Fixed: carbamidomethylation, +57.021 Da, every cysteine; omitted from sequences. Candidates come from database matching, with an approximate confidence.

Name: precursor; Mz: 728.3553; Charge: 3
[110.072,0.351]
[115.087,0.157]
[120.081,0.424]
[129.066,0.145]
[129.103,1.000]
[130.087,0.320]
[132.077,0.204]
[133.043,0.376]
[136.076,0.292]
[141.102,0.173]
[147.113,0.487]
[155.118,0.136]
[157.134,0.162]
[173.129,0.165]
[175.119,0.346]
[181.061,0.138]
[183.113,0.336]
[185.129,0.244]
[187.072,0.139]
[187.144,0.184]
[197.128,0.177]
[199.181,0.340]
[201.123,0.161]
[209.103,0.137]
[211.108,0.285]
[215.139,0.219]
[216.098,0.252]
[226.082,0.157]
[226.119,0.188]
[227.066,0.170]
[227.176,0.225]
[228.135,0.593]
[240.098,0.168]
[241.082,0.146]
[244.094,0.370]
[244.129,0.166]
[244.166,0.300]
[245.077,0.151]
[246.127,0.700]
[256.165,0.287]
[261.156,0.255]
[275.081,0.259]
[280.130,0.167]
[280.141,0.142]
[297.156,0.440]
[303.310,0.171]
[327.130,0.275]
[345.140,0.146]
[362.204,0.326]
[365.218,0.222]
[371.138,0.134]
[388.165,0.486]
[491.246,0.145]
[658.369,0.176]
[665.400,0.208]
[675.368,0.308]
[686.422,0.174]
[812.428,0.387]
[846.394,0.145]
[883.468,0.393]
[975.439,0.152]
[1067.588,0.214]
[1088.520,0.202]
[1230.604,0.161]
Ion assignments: 147.113: y1 +K, 261.156: y2 +N, 362.204: y3 +T, 491.246: y4 +E, 246.127: y4++, 675.368: y6 +AL, 812.428: y7 +H, 883.468: y8 +A, 1067.588: y10 +AI, 228.135: b2 +LN, 388.165: b3 +C, 129.103: y1-H2O, 130.087: y1-NH3, 244.129: y2-NH3, 211.108: b2-NH3, 371.138: b3-NH3, 226.082: int(EGG-H2O), 244.094: int(EGG), 256.165: int(AIA), 280.141: int(AHA), 327.130: int(ETN-H2O), 345.140: int(ETN), 110.072: imm. H, 133.043: imm. C(cam)
Best match: LNCIEDEGGQAIAHALETNK (0.99)
Mods: only the fixed ones; Formula: C90H147N27O34S; Calculated mass: 2182.0324 Da; Error: +5.3 ppm; Intensity explained: 50%; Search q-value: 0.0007; From protein: Dynein regulatory complex subunit 5 (Tcte1, A6H639); Organism: Mus musculus; Measured neutral mass: 2182.044 Da; Residues the ladder does not order: L1-N2, I4-Q10, A11-I12, A15-L16

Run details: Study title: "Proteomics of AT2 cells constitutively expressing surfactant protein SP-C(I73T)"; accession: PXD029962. Organism of origin: Mus musculus. The sample was digested using trypsin. Fragmentation: HCD; instrument: Q Exactive HF.